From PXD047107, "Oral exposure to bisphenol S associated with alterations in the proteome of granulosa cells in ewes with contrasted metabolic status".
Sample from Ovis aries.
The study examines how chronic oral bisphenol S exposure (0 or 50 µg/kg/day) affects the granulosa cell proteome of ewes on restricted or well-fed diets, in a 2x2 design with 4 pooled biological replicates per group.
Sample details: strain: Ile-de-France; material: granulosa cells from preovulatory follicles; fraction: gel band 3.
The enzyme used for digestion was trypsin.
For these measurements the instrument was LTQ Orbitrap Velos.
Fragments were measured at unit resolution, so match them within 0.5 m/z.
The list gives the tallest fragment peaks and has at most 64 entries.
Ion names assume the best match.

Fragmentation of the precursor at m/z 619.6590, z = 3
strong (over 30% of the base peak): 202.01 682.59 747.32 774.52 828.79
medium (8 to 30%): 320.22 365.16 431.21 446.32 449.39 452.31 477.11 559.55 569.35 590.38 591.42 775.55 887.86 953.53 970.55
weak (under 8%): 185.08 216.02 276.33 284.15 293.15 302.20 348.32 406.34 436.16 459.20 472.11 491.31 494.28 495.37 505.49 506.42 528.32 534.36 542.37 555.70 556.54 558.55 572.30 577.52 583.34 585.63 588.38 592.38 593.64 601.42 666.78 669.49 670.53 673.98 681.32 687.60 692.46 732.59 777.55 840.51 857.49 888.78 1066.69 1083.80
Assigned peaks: 202.01 (b2) | 276.33 (y2) | 365.16 (b3) | 446.32 (y4) | 477.11 (b8-H2O^2+ or b4-NH3) | 494.28 (b4) | 559.55 (y5) | 569.35 (y10^2+) | 590.38 (b5-NH3) | 669.49 (y6-H2O) | 682.59 (y12^2+) | 687.60 (y6) | 747.32 (y13^2+) | 774.52 (y7) | 775.55 (y7 iso1) | 828.79 (y14^2+) | 840.51 (b7-NH3) | 857.49 (b7) | 953.53 (b8-NH3) | 970.55 (b8) | 1083.80 (b9)
Assignment: SNYELIDILSQLGIEK with a sodium ion in place of a proton (+21.982 Da); the site is not settled
Confidence in the match: 90%
Precursor neutral mass: 1855.955 Da